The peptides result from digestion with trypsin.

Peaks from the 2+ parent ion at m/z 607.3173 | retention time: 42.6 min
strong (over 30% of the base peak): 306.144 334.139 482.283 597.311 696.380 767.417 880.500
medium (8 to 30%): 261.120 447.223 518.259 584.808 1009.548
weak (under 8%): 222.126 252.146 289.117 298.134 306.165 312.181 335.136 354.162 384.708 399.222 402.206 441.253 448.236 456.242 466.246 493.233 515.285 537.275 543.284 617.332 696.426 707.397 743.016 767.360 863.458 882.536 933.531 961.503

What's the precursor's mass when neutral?
Applying (m/z − 1.00728) × 2 yields 1212.620 Da.

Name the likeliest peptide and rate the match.
#1 (+57.02)-FELAVDAVHR: 85%

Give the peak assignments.
306.144 is a2 | 312.181 is y2 | 334.139 is b2 | 399.222 is internal-LAVD | 447.223 is b3 | 482.283 is y4 | 518.259 is b4 | 597.311 is y5 | 617.332 is b5 | 696.380 is y6 | 767.417 is y7 | 880.500 is y8 | 1009.548 is y9

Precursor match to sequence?
Calculated m/z: 607.3198; error: -4.2 ppm.